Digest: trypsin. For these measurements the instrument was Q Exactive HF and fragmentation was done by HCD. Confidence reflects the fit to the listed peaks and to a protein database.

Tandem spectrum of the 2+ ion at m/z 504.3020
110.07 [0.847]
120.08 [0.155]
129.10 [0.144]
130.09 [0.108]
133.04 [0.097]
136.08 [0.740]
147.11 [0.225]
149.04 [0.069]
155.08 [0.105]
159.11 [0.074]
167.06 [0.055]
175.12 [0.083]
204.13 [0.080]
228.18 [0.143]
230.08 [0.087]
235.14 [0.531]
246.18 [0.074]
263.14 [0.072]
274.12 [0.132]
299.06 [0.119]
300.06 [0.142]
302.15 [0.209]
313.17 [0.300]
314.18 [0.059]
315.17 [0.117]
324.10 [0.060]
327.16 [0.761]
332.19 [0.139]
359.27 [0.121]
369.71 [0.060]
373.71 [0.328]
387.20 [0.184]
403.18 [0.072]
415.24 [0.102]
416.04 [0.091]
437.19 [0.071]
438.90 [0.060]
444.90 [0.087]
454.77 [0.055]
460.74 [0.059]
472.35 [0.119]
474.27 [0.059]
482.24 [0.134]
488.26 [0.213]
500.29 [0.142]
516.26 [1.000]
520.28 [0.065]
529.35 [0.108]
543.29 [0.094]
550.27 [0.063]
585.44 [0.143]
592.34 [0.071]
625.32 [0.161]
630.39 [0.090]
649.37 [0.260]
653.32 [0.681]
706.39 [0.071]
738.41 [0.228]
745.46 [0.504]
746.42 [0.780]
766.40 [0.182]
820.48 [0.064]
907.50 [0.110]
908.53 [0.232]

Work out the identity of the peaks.
y1 = 147.11; y2 = 246.18; y3 = 359.27; y4 = 472.35; y5 = 585.44; y6 = 745.46; y7 = 908.53; y7^2 = 454.77; b2 = 263.14; y1-H2O = 129.10; y1-NH3 = 130.09; a2 = 235.14; int(YC(+57.02)I) = 437.19; int(C(+57.02)IIL) = 500.29; int(YC(+57.02)II) = 550.27; immonium C(cam) = 133.04; immonium Y = 136.08

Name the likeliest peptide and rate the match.
VYC(+57.02)IILVK (high, 99%)